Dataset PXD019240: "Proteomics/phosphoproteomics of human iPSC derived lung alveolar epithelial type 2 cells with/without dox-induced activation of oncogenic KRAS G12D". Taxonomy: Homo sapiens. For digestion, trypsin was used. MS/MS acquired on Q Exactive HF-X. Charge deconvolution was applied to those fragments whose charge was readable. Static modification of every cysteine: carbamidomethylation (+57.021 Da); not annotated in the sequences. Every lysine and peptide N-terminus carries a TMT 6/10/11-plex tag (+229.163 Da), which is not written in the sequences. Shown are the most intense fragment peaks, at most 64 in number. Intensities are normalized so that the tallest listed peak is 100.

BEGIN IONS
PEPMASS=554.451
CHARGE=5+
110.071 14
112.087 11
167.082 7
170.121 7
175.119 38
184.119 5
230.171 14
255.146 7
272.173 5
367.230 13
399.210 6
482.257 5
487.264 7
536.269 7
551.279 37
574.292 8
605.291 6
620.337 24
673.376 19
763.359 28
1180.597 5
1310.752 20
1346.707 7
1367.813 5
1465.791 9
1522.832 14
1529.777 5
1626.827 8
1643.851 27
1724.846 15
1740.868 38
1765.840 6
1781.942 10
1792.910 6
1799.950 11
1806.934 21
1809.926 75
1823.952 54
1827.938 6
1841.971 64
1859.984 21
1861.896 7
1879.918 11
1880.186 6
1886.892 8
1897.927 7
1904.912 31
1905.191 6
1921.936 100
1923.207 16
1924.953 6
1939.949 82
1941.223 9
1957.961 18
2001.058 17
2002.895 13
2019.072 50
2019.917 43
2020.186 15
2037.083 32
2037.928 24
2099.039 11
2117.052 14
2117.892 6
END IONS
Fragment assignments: 175.119 -> y1 +R | 272.173 -> y2 +P | 487.264 -> y5 +GAS | 574.292 -> y6 +S | 1643.851 -> y15 | 367.230 -> b1 +H | 184.119 -> b1^2+ | 482.257 -> b2 +D | 255.146 -> y2-NH3 | 1529.777 -> y14-NH3 | 1626.827 -> y15-NH3 | 1809.926 -> y17-H3PO4 | 1924.953 -> y18-H3PO4 | 551.279 -> b3-H3PO4 | 763.359 -> b5-H3PO4 | 110.071 -> imm. H | 112.087 -> imm. R-NH3 | 230.171 -> cleaved tag
Best candidate: HDS(+79.97)PDPS(+79.97)PPRRPQHNSSGASPR [0.90]
PTMs: phosphorylation on S3 and phosphorylation on S7 | Elemental formula: C105[13C]4H173N38[15N]O42P2 | Theoretical neutral mass: 2767.2180 Da | Matched intensity: 26% | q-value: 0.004 | Source protein: BUD13 homolog (BUD13, Q9BRD0) | Protein positions: 195-216 | Measured neutral mass: 2767.219 Da